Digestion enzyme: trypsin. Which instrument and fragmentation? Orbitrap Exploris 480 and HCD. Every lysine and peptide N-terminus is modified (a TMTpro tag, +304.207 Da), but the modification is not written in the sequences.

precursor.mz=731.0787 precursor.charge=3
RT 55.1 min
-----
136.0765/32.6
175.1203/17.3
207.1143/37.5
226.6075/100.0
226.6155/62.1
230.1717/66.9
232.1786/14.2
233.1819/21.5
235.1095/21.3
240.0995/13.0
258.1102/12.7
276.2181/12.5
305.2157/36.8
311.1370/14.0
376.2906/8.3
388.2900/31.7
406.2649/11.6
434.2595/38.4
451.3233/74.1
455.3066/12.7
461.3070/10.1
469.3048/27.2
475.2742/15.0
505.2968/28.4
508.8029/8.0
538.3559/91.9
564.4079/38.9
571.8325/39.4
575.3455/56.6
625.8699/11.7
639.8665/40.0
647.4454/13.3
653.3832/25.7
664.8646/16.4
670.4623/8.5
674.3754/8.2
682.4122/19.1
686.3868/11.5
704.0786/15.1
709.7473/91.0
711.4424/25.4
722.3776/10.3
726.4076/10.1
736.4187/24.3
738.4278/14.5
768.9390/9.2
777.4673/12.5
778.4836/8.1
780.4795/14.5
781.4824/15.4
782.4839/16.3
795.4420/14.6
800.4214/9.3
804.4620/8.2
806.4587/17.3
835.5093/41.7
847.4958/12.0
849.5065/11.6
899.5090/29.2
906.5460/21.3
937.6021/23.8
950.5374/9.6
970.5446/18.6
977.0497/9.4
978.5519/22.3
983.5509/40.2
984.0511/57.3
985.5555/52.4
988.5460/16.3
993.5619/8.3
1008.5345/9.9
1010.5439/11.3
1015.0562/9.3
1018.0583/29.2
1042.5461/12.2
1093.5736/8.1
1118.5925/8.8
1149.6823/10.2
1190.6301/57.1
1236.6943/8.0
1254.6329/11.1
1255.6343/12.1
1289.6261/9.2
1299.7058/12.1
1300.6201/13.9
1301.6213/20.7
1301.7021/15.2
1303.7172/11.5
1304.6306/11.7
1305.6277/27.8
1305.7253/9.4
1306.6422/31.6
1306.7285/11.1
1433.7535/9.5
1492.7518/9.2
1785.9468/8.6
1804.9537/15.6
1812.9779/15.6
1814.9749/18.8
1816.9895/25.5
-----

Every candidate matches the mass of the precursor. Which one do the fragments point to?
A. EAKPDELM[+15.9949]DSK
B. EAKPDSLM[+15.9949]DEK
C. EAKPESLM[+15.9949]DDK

A; EAKPDELM[+15.9949]DSK. Looking at matched b and y ions, we get 13 for A, 10 for B and 8 for C.

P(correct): 99%
Peak annotations: 305.2157 (tag ion) | 406.2649 (a1) | 434.2595 (b1) | 451.3233 (y1) | 469.3048 (b3^2) | 505.2968 (b2) | 538.3559 (y2) | 575.3455 (b5^2) | 639.8665 (b6^2) | 653.3832 (y3) | 709.7473 (p-CH4SO^3) | 736.4187 (y4-CH4SO) | 800.4214 (y4) | 849.5065 (y5-CH4SO) | 937.6021 (b3) | 978.5519 (y6-CH4SO) | 1042.5461 (y6) | 1093.5736 (y7-CH4SO) | 1149.6823 (b5) | 1190.6301 (y8-CH4SO) | 1254.6329 (y8) | 1255.6343 (y8 iso1)